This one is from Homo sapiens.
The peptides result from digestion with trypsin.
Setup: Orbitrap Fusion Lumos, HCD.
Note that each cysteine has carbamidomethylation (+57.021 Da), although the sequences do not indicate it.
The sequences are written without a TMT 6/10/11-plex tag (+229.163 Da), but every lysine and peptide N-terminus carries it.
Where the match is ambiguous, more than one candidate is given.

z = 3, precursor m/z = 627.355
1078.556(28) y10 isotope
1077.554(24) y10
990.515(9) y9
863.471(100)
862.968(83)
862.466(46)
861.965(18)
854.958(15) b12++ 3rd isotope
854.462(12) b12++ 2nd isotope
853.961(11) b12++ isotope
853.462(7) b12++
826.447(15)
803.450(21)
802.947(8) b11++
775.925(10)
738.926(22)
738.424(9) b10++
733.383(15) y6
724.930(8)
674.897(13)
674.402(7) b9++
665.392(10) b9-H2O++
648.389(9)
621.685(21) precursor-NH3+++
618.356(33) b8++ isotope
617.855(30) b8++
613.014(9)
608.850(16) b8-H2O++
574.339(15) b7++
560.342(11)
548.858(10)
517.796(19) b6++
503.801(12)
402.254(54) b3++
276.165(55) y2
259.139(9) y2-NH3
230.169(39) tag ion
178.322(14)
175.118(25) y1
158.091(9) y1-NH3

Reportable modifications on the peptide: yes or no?
Negative.

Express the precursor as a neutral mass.
Evaluating 3 × (m/z − 1.00728) gives 1879.043 Da.

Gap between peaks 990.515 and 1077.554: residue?
The gap amounts to 87.039; the matching residue is serine (S) at residue mass 87.032.

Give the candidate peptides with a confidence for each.
1) TKDSGSISLQETR - 0.99

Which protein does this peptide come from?
STE20-like serine/threonine-protein kinase (SLK, Q9H2G2), residues 774 to 786.